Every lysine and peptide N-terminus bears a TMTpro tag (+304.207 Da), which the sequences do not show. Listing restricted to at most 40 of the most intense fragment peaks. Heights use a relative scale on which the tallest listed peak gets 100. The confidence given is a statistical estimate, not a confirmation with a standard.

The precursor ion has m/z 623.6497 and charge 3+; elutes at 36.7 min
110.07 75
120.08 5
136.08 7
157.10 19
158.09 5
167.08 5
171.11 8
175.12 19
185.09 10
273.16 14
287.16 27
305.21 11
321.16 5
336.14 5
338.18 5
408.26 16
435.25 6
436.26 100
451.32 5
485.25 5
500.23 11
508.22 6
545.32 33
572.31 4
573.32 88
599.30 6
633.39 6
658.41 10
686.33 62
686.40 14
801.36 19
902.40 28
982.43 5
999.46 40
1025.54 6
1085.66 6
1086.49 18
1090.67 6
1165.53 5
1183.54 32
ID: MHLPSPTDSNFYR (0.99)
Modified residues: only the fixed ones; Formula: C77[13C]7H126N20[15N]2O24S; Calculated mass: 1867.9212 Da; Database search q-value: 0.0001; Species: Mus musculus; Neutral mass: 1867.927 Da
Fragment assignments: b1 436.26; b2 573.32; immonium H 110.07; y5 686.33; y8 999.46; a2 545.32; y10 1183.54; y7 902.40; b2^2 287.16; internal PS-CO 157.10; y1 175.12; y6 801.36; y9 1086.49; a1 408.26; b3 686.40; whole tag 305.21; y8^2 500.23; a3 658.41; internal PS 185.09; immonium Y 136.08; y4 599.30; internal PS-H2O 167.08; y2-NH3 321.16; y3 485.25; y10-H2O 1165.53; y2 338.18; y1-NH3 158.09; immonium F 120.08; y8-NH3 982.43

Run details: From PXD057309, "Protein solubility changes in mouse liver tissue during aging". The sample was obtained from Mus musculus. Conditions of this sample: run type: fraction series; material: liver; fraction: 48. enzyme=trypsin. Spectra were acquired by HCD fragmentation; the instrument was Orbitrap Exploris 480.